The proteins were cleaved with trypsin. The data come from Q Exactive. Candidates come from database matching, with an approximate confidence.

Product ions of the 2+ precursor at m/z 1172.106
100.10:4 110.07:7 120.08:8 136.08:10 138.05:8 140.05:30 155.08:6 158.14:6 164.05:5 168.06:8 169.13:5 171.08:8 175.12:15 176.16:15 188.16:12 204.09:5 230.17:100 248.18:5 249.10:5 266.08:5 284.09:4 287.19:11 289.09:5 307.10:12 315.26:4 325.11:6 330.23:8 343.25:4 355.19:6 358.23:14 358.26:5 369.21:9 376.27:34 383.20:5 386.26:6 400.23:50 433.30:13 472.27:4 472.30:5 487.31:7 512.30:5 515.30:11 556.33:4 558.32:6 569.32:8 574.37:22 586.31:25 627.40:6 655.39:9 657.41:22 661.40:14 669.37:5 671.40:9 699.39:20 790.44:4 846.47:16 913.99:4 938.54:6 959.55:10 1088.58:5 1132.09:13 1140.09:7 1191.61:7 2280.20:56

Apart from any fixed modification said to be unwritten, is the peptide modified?
Yes. The peptide carries the following: a TMT 6/10/11-plex tag on the N-terminus, oxidation on M11 and a TMT 6/10/11-plex tag on K16.

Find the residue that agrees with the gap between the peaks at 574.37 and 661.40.
The gap is 87.03, which matches serine (S), residue mass 87.03.

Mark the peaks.
376.27 y1+ +K[TMT6plex]; 574.37 y3+ +PT; 661.40 y4+ +S; 790.44 y5+ +E; 358.23 b1+ +[TMT6plex]-Q; 472.27 b2+ +N; 586.31 b3+ +N; 699.39 b4+ +I; 846.47 b5+ +F; 959.55 b6+ +L; 1088.58 b7+ +E; 358.26 y1-H2O+; 1191.61 y9-CH4SO+; 330.23 a1+; 558.32 a3+; 671.40 a4+; 1140.09 p-CH4SO++; 120.08 imm F; 230.17 cleaved tag

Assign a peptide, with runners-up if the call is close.
[TMT6plex]-QNNIFLEGFNM[Oxidation]ESPTK[TMT6plex]
Estimated probability: 99%

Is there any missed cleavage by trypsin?
Missed sites: 0.